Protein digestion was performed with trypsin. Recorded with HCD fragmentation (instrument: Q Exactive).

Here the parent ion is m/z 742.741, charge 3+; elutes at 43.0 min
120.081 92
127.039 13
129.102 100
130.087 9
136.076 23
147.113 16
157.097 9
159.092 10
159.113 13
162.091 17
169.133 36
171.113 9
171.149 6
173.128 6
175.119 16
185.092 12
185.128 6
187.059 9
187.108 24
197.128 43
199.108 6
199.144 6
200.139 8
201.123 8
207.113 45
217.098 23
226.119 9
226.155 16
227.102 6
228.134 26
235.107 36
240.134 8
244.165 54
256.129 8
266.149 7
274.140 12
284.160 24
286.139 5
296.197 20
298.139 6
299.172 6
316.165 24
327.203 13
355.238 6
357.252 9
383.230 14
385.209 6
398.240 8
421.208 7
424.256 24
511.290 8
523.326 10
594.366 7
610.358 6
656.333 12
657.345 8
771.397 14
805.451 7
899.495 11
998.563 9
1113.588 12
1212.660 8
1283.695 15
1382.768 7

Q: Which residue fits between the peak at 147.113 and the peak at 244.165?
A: A gap of 97.052 fits proline (P), residue mass 97.053.

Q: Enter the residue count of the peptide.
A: The peptide has 21 residues.

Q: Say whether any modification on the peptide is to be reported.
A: No modifications to list.

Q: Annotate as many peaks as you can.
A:
y1-H2O 129.102
F immonium 120.081
y2 244.165
a2 207.113
b2 235.107
internal VSP 284.160
internal PVVQ 424.256
b3-H2O 316.165
b2-H2O 217.098
internal PVV 296.197
y2-H2O 226.155
y1 147.113
y12 1283.695
y7 771.397
internal VSPV 383.230
internal VVQ 327.203
internal SVS 274.140
y10 1113.588
y8 899.495
internal PVVQV 523.326
y9 998.563
y3 357.252
y1-NH3 130.087
y11 1212.660
internal SVS-H2O 256.129
internal VQVA 398.240
internal VSP-H2O 266.149
y15++ 805.451
y13 1382.768
b4 421.208
internal QVA 299.172
internal VAVD 385.209
internal AVD 286.139

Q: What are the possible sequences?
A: FSVSPVVQVAVDVKNANDLPK
P(correct): 99%